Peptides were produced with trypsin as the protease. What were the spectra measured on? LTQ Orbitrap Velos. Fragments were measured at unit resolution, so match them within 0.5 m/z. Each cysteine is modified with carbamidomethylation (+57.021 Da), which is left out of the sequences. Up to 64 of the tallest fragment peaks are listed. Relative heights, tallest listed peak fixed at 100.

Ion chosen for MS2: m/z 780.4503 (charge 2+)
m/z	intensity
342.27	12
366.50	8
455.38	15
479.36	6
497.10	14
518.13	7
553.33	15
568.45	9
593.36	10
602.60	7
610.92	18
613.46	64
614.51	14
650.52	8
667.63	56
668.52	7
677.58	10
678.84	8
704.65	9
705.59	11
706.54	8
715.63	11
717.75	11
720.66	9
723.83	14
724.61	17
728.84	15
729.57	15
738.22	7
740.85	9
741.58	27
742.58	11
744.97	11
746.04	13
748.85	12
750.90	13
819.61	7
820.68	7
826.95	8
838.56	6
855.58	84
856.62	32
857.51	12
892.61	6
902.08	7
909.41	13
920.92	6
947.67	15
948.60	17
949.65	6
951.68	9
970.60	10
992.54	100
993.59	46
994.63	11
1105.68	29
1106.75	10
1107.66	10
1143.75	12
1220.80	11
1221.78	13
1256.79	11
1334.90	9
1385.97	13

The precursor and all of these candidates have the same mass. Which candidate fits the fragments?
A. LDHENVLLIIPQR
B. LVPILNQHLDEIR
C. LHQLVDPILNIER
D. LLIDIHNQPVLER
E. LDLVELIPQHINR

Candidate D. For the b and y ions, the match counts are 4 for A, 5 for B, 5 for C, 19 for D and 4 for E.

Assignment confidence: firm
Labelled peaks: [(455.38, "b4"), (497.10, "y8 2+"), (553.33, "y9 2+"), (568.45, "b5"), (610.92, "y10 2+"), (613.46, "y5"), (614.51, "y5 M+1"), (667.63, "y11 2+"), (705.59, "b6"), (741.58, "y6"), (742.58, "y6 M+1"), (819.61, "b7"), (838.56, "y7-NH3"), (855.58, "y7"), (856.62, "y7 M+1"), (947.67, "b8"), (992.54, "y8"), (993.59, "y8 M+1"), (1105.68, "y9"), (1106.75, "y9 M+1"), (1143.75, "b10"), (1220.80, "y10"), (1256.79, "b11"), (1385.97, "b12")]